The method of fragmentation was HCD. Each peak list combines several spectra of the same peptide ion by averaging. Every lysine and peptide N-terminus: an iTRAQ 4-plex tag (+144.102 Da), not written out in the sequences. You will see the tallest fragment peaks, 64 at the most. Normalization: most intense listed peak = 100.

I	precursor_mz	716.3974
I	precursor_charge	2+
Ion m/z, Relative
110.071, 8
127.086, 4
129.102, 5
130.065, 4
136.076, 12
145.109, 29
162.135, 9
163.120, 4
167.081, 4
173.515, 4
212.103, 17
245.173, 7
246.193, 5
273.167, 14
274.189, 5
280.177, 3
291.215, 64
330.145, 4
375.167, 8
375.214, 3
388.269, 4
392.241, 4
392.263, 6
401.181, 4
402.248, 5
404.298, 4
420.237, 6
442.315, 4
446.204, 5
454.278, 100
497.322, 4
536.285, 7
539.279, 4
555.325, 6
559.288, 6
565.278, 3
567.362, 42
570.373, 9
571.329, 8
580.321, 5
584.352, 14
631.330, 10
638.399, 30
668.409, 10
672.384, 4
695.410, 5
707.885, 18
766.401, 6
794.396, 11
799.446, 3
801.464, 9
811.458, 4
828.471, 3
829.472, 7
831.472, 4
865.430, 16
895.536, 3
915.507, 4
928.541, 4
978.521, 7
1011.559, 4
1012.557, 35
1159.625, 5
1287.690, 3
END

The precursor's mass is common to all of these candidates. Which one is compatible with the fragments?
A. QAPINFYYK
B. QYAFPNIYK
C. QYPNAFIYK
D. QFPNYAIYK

D, that is, QFPNYAIYK. The counts of b and y ions that match are 7 for A, 8 for B, 8 for C and 15 for D.

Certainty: 0.99
Identified fragments:
136.076	Y immonium
145.109	intact tag
212.103	PN internal
245.173	a1
273.167	b1
274.189	y1-NH3
291.215	y1
375.167	PNY internal
392.241	a2
420.237	b2
446.204	PNYA internal
454.278	y2
559.288	PNYAI internal
567.362	y3
580.321	y8^2
631.330	b4
638.399	y4
707.885	p-NH3^2
766.401	a5
794.396	b5
801.464	y5
865.430	b6
915.507	y6
978.521	b7
1012.557	y7
1159.625	y8